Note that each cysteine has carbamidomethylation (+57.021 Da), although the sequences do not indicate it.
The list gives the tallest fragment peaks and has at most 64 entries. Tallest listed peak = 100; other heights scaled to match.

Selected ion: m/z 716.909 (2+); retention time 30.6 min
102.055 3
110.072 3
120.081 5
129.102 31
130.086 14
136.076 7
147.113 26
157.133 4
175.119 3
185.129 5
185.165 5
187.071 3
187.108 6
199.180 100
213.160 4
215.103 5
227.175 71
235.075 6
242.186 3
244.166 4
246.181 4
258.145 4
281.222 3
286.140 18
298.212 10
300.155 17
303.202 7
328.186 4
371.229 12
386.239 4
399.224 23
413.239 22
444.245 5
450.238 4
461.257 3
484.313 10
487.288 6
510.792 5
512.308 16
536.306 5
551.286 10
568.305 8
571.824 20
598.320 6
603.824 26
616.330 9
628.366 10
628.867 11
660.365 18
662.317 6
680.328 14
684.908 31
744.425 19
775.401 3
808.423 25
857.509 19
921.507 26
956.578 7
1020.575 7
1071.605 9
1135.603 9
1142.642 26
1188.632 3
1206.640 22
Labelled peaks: 147.11: y1, 246.18: y2, 303.20: y3, 450.24: y4, 551.29: y5, 680.33: y6, 808.42: y7, 921.51: y8, 461.26: y8++, 1020.58: y9, 510.79: y9++, 1135.60: y10, 568.31: y10++, 1206.64: y11, 603.82: y11++, 660.37: y12++, 227.18: b2, 298.21: b3, 413.24: b4, 512.31: b5, 129.10: y1-H2O, 130.09: y1-NH3, 386.24: y4-CH4SO, 487.29: y5-CH4SO, 616.33: y6-CH4SO, 662.32: y6-H2O, 744.43: y7-CH4SO, 857.51: y8-CH4SO, 956.58: y9-CH4SO, 1071.61: y10-CH4SO, 536.31: y10-CH4SO++, 1142.64: y11-CH4SO, 1188.63: y11-H2O, 571.82: y11-CH4SO++, 628.37: y12-CH4SO++, 199.18: a2, 484.31: a5, 684.91: precursor-CH4SO++, 157.13: internal-LA-CO, 185.13: internal-LA, 185.17: internal-VI-CO, 187.07: internal-AD, 187.11: internal-DV-CO, 213.16: internal-VI, 215.10: internal-DV, 242.19: internal-IK, 258.15: internal-KE, 286.14: internal-ADV, 300.16: internal-LAD, 328.19: internal-DVI, 371.23: internal-IKE, 399.22: internal-LADV, 102.06: imm E, 628.87: y12-CH4SO++ M+1
Assignment: ILADVIKETM(ox)GVK
Probability: 99%
Matched intensity: 95% | Bonds covered: 12 of 12 | Species: Coprothermobacter proteolyticus | Residues the ladder does not order: none

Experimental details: Recorded for this sample: organism: SEM1b microbial consortium (Ruminiclostridium thermocellum, Coprothermobacter proteolyticus, Methanothermobacter thermautotrophicus and others); material: cells from culture; medium: spruce cellulose medium; time: 23 h. Enzymatic digestion was performed using trypsin. The measurements used Q Exactive as the mass spectrometer and HCD for fragmentation.